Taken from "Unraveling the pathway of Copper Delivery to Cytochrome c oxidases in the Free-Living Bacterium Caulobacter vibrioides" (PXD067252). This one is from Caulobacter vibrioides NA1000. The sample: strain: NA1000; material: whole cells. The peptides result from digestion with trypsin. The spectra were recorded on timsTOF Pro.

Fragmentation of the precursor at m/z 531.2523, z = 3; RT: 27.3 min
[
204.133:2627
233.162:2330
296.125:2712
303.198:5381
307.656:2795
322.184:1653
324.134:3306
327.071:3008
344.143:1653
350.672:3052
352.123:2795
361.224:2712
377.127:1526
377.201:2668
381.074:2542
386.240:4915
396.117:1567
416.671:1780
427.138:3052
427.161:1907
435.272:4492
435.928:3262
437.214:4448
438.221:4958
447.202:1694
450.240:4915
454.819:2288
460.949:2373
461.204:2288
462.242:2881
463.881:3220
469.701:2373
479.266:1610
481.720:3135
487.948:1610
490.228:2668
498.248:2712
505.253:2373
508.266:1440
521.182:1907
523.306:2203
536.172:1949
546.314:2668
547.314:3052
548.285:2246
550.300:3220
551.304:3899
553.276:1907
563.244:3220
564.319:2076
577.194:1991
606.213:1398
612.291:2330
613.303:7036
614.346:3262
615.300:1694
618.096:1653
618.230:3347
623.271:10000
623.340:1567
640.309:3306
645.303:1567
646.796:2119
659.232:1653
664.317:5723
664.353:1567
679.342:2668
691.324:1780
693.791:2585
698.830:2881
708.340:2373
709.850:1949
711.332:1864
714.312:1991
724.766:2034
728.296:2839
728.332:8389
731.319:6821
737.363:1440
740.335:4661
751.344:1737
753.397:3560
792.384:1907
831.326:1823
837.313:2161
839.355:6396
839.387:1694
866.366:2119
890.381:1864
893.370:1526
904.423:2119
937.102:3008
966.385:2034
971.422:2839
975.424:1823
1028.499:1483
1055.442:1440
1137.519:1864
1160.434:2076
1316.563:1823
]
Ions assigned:
204.133 y2 +GK
303.198 y3 +V
450.240 y4 +M[+15.9949]
613.303 y5 +Y
728.332 y6 +D
971.422 y8 +DQ
646.796 y11 2+ +HLA
437.214 b4
550.300 b5 +L
490.228 b9 2+
386.240 y4-CH4SO
792.384 y7-CH4SO
839.355 y7-NH3
1137.519 y10-H2O
731.319 y13-NH3 2+
481.720 b9-NH3 2+
563.244 b10-NH3 2+
714.312 b13-H2O 2+
Sequence: LDAHLADQDYM[+15.9949]VGK
Match probability: 99%
Chemical formula: C68H106N18O24S
Error: +0.2 ppm
Bond coverage: 9 of 13
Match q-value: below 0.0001
Source protein: Glutathione S-transferase (CCNA_01602, A0A0H3C8D0)
Residues: 142-155
Organism: Caulobacter vibrioides
Residues whose order the peaks leave open: L1-A3, D7-Q8, G13-K14